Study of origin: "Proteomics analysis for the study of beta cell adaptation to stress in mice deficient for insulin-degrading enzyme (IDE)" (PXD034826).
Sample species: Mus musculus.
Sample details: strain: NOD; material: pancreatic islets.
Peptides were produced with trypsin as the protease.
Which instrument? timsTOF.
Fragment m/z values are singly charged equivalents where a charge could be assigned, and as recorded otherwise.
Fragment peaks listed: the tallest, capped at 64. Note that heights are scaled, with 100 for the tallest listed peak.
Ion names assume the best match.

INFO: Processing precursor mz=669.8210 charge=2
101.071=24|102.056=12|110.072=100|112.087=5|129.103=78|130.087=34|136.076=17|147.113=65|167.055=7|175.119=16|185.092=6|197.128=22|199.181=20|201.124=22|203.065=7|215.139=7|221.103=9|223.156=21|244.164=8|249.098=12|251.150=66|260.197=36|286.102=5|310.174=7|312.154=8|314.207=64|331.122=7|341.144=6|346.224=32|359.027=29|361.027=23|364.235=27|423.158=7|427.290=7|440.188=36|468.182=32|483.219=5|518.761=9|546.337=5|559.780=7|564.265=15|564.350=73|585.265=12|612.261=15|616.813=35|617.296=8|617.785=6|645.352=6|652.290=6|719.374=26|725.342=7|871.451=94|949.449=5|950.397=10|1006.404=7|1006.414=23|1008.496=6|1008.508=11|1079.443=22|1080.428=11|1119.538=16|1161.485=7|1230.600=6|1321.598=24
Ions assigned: 147.113 y(1), 260.197 y(2), 645.352 y(6), 871.451 y(8), 1008.508 y(9), 203.065 b(2), 331.122 b(3), 468.182 b(4), 440.188 b(8)++, 950.397 b(9), 1079.443 b(10), 129.103 y(1)-H2O, 130.087 y(1)-NH3, 1119.538 y(10)-NH3, 559.780 y(10)-H2O++, 617.296 y(11)-H2O++, 617.785 y(11)-NH3++, 341.144 PEN internal, 483.219 PENAA internal, 612.261 PENAAE internal, 101.071 Q immonium, 102.056 E immonium, 110.072 H immonium
Proposed sequence: SDQHPENAAEIK
Certainty: confident
Mass error: +4.7 ppm; Matched intensity: 47%; Cleavages seen: 8 of 11; Protein: Signal recognition particle subunit SRP72 (Srp72, F8VQC1); Protein positions: 365-376; Observed mass: 1337.627 Da; Peptide ends: one end was not made by the enzyme